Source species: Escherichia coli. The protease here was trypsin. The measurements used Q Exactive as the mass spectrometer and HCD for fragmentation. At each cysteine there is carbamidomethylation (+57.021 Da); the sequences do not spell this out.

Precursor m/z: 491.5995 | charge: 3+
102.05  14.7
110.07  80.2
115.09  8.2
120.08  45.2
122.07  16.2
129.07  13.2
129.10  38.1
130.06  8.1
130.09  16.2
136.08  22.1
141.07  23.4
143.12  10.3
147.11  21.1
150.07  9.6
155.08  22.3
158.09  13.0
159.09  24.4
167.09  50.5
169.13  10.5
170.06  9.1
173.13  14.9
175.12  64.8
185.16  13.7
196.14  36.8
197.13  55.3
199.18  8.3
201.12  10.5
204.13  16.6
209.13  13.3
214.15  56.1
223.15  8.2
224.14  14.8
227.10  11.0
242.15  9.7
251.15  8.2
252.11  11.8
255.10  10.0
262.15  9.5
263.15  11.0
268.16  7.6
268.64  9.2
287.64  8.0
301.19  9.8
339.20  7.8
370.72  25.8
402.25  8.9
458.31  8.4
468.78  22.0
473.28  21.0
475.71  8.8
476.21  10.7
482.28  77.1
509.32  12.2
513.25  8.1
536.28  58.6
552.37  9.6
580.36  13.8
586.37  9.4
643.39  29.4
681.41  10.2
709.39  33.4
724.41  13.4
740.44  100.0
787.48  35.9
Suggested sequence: ARLPAAEIDPTYR (0.90)
Mods: none; Calculated mass: 1471.7783 Da; Mass error: -1.1 ppm; Intensity explained: 18%; Bonds covered: 5 of 12; Protein: Glycerol-3-phosphate transporter (glpT, P08194); Protein positions: 12-24; Protein's organism: Escherichia coli; Observed mass: 1471.777 Da; Order not shown by the fragments: A1-A5, I8-D9, P10-Y12
Marked peaks: 102.05 Imm-E | 136.08 Imm-Y | 158.09 y1-NH3 | 175.12 y1 | 268.64 y4++ | 509.32 b5 | 536.28 y4 | 580.36 b6 | 681.41 a7 | 709.39 b7